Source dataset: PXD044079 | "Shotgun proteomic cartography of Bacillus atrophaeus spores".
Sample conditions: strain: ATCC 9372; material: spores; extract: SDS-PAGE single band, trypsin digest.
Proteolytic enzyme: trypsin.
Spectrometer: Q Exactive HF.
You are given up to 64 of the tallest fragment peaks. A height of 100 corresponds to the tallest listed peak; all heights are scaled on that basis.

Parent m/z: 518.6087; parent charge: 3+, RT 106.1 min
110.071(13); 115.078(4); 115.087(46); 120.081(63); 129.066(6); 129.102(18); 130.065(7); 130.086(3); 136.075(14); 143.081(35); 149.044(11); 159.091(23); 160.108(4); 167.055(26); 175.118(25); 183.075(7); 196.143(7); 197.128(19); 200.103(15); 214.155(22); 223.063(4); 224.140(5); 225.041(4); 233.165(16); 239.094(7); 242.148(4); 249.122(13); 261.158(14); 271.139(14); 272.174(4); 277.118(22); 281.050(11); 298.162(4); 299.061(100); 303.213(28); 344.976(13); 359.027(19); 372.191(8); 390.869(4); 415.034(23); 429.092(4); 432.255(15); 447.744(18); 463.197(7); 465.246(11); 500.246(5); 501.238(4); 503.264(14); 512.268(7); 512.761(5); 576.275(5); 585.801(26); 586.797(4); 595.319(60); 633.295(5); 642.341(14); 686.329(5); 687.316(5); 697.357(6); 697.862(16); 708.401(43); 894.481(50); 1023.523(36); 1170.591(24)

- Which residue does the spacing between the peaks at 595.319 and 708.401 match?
  The residue mass of leucine or isoleucine (L/I) is 113.084, which matches the gap of 113.082.

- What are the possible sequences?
  1) AAQIFEWLYEKR (0.99)

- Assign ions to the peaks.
  a2 115.087, imm(F) 120.081, imm(Y) 136.075, b2 143.081, imm(W) 159.091, y1 175.118, int. AQ 200.103, int. QI-CO 214.155, int. IF-CO 233.165, int. QI 242.148, int. FE-CO 249.122, int. IF 261.158, b3 271.139, int. FE 277.118, y4²⁺ 298.162, y2 303.213, y3 432.255, y6²⁺ 447.744, int. FEW 463.197, y7-H2O²⁺ 503.264, y7²⁺ 512.268, y8²⁺ 585.801, y4 595.319, y9²⁺ 642.341, y10-NH3²⁺ 697.862, y5 708.401, y6 894.481, y7 1023.523, y8 1170.591

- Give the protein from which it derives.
  Probable dual-specificity RNA methyltransferase RlmN (rlmN, A0ABN3ZBD7), residues 42 to 53.

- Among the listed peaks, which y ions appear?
  y1, y2, y3, y4, y5, y6, y7, y8 and y9.